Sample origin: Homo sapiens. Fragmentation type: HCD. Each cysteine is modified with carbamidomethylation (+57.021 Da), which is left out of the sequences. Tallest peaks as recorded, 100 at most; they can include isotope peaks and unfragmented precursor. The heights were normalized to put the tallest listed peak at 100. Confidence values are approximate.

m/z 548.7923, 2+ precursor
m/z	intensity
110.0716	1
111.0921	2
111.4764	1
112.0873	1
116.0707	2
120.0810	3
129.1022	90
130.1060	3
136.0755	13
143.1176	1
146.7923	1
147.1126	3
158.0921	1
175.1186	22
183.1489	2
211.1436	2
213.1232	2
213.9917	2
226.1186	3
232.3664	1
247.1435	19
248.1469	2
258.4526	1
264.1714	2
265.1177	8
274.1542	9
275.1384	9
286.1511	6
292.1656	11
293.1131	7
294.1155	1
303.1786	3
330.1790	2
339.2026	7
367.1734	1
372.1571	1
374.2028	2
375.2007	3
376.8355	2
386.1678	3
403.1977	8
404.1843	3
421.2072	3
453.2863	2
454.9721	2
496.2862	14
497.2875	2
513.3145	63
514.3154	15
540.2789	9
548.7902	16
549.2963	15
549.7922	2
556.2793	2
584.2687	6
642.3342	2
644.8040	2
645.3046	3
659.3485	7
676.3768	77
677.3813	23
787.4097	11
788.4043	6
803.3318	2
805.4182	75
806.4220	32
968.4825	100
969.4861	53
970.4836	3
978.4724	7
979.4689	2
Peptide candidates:
1. KYEYPIQR (very high)
Modifications: none | Molecular formula: C51H77N13O14 | Error: -1.1 ppm | Bond coverage: 6 of 7 | Protein match: Dynein axonemal assembly factor 10 (DNAAF10, Q96MX6) | Residues: 288-295 | Taxon: Homo sapiens | Residues the ladder does not order: P5-I6
Peak identities: 968.48 [y7], 676.38 [y5], 805.42 [y6], 513.31 [y4], 969.49 [y7 isotope], 806.42 [y6 isotope], 677.38 [y5 isotope], 175.12 [y1], 548.79 [precursor(2+)], 549.30 [precursor(2+) isotope], 514.32 [y4 isotope], 496.29 [y4-NH3], 136.08 [Y immonium], 292.17 [b2], 787.41 [y6-H2O], 540.28 [precursor-NH3(2+)], 275.14 [b2-NH3], 274.15 [b2-H2O], 265.12 [internal-YE-CO], 403.20 [b3-H2O], 659.35 [y5-NH3], 339.20 [internal-PIQ], 293.11 [internal-YE], 584.27 [b4], 286.15 [y2-NH3], 303.18 [y2], 404.18 [b3-NH3], 421.21 [b3], 970.48 [y7 2nd isotope], 556.28 [a4], 183.15 [internal-PI-CO], 211.14 [internal-PI], 330.18 [y5-NH3(2+)], 497.29 [y4-NH3 isotope], 264.17 [a2], 294.12 [internal-YE isotope], 158.09 [y1-NH3], 112.09 [R-NH3 immonium]